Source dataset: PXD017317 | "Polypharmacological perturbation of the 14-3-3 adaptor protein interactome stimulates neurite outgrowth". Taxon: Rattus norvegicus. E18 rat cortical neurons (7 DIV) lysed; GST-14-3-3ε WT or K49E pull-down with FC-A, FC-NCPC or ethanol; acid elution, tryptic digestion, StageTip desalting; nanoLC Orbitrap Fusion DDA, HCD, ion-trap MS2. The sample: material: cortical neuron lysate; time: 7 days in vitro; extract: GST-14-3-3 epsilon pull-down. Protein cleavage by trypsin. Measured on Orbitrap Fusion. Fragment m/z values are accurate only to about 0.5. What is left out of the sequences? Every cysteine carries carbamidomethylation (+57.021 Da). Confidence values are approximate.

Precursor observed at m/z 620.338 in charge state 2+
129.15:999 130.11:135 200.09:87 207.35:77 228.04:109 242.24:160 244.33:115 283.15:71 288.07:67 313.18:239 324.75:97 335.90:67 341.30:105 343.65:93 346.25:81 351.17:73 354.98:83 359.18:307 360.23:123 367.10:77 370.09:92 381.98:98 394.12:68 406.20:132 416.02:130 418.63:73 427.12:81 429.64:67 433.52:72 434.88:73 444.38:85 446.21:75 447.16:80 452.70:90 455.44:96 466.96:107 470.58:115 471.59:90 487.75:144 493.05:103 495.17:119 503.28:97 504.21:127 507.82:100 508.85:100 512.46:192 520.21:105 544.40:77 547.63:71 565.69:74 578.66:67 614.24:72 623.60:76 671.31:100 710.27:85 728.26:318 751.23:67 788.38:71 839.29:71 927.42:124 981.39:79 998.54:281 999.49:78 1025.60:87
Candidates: {"LKAAQGPAGSPDK": "firm"}
Mods: none | Chemical formula: C53H90N16O18 | Theoretical neutral mass: 1238.6619 Da | Intensity explained: 39% | From protein: SRC kinase signaling inhibitor 1 (Srcin1, Q9QXY2) | Order not shown by the fragments: L1-K2, A4-Q5, P7-A8, P11-K13
Peak labels: 359.18 is y(3) | 446.21 is y(4) | 503.28 is y(5) | 671.31 is y(7) | 728.26 is y(8) | 927.42 is y(10) | 998.54 is y(11) | 242.24 is b(2) | 313.18 is b(3) | 129.15 is y(1)-H2O | 839.29 is y(9)-NH3 | 981.39 is y(11)-NH3 | 367.10 is b(4)-NH3 | 999.49 is y(11) iso1